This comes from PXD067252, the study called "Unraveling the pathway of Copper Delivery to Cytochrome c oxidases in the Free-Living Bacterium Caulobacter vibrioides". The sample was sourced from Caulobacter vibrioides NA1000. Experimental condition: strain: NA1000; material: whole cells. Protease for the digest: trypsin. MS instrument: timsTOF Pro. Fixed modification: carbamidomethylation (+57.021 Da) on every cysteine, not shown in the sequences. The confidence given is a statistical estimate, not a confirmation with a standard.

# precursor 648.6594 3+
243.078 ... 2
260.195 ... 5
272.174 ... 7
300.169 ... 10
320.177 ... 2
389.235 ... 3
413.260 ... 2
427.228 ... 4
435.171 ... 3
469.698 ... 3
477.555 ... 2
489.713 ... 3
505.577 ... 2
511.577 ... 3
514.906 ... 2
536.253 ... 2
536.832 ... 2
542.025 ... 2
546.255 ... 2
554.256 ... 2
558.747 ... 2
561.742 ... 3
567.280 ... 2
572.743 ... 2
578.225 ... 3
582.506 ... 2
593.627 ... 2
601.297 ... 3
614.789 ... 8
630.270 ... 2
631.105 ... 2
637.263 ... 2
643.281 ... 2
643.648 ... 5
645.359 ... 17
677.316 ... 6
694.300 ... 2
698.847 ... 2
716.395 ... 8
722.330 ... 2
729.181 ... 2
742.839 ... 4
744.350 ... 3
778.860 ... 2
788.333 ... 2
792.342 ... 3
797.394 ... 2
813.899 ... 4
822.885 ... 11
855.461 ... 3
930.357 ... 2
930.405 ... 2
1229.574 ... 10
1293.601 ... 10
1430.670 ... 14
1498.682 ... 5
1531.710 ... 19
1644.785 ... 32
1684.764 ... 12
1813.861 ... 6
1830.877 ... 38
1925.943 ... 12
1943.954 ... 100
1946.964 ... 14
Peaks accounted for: 260.195 = y2, 389.235 = y3, 645.359 = y7, 716.395 = y8, 427.228 = y9²⁺, 1293.601 = y13, 1430.670 = y14, 1531.710 = y15, 1644.785 = y16, 822.885 = y16²⁺, 1830.877 = y17, 300.169 = b2, 413.260 = b3, 546.255 = b9²⁺, 614.789 = b10²⁺, 742.839 = b14²⁺, 1684.764 = b16, 813.899 = y16-H2O²⁺, 1813.861 = y17-NH3, 272.174 = a2, 1943.954 = precursor
Putative IDs:
* IWITHGHMDHAGGAAELK (confidence 0.99)
Mods: none; Molecular formula: C86H130N26O24S; Calculated mass: 1942.9472 Da; Error: +4.7 ppm; Cleavages seen: 11 of 17; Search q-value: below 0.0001; Protein: Zn-dependent hydrolase, glyoxalase II family (CCNA_01241, A0A0H3C7G9); Observed mass: 1942.956 Da; Order taken from the database: G6-D9, G12-A14, L17-K18